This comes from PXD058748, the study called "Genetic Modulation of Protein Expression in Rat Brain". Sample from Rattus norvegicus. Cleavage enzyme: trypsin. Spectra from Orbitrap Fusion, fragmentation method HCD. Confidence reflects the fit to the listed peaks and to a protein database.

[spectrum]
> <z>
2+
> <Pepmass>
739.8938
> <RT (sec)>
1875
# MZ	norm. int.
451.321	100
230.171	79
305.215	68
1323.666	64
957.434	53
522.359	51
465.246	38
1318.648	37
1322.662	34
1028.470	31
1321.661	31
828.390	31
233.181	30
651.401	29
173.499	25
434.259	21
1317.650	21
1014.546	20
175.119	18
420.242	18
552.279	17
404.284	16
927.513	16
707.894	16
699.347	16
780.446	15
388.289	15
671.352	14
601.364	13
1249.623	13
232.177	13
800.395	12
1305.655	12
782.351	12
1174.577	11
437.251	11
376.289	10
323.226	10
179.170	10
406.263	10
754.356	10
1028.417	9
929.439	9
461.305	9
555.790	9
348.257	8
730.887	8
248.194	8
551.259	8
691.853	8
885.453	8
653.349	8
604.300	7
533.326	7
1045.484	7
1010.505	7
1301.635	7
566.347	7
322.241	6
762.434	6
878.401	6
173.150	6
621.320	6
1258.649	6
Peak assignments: y1 = 451.321 | y2 = 522.359 | y3 = 651.401 | y4 = 780.446 | y5 = 927.513 | y6 = 1014.546 | b1 = 465.246 | b2 = 552.279 | b3 = 699.347 | b4 = 828.390 | b5 = 957.434 | b6 = 1028.470 | y4-H2O = 762.434 | a1 = 437.251 | a3 = 671.352 | a4 = 800.395 | a5 = 929.439 | precursor-H2O^2+ = 730.887 | whole tag = 305.215
Sequence: [TMTpro]-C[Carbamidomethyl]SFEEAK[TMTpro]
Certainty: 99%
Molecular formula: C52[13C]14H105N11[15N]4O20S | Monoisotopic mass: 1477.7732 Da | Precursor error: -0.1 ppm | Bond coverage: 6 of 6 | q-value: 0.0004 | Observed mass: 1477.773 Da | Residues the ladder does not order: none